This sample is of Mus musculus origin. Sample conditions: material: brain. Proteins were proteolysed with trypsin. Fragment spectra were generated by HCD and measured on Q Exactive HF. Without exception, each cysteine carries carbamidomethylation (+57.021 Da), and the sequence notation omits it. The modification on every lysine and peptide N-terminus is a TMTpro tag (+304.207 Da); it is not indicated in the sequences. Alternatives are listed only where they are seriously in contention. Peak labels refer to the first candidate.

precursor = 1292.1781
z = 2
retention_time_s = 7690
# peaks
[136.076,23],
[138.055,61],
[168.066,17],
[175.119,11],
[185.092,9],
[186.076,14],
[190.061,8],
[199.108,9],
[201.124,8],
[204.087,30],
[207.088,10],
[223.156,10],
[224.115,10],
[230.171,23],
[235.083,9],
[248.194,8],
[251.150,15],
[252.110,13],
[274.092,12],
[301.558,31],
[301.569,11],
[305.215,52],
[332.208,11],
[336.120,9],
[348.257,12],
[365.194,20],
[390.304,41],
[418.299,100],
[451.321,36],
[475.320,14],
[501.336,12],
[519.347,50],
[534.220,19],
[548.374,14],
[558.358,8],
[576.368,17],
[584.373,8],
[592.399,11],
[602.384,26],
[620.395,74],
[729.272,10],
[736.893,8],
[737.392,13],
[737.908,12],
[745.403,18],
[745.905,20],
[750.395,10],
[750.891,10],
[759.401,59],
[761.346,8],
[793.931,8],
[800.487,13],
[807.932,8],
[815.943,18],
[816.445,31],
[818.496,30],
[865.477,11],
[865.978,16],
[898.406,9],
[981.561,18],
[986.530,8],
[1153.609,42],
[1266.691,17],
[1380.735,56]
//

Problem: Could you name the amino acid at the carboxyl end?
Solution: Residue: threonine (T).

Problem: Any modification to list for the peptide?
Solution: No.

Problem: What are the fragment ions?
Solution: 418.299: b1 +L, 519.347: b2 +T, 620.395: b3 +T, 818.496: b5 +PT, 981.561: b6 +Y, 1153.609: b8 +GD, 1266.691: b9 +L, 1380.735: b10 +N, 759.401: b11^2 +H, 815.943: b12^2 +L, 865.477: b13^2 +V, 501.336: b2-18, 602.384: b3-18, 800.487: b5-18, 750.395: b11-18^2, 750.891: b11-17^2, 986.530: b16-17^2, 390.304: a1, 592.399: a3, 199.108: int. TP, 201.124: int. VT, 223.156: int. HL-28, 224.115: int. NH-28, 251.150: int. HL, 252.110: int. NH, 336.120: int. YGD, 365.194: int. LNH, 534.220: int. PTYGD, 136.076: Y immonium, 305.215: cleaved tag, 816.445: b12^2 iso1, 865.978: b13^2 iso1

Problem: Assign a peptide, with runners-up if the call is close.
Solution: LTTPTYGDLNHLVSATMSGVTT, very likely, 90%

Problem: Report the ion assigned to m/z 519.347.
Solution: The peak at m/z 519.347 is assigned to b2, which represents the first 2 residues (LT), charge 1+.

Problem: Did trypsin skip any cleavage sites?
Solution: It has none.

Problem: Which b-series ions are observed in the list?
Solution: b1, b2, b3, b5, b6, b8, b9, b10, b11, b12 and b13.

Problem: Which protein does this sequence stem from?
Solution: Tubulin beta-4A chain (Tubb4a, Q9D6F9), residues 217 to 238; number of other genes with the same peptide: 5.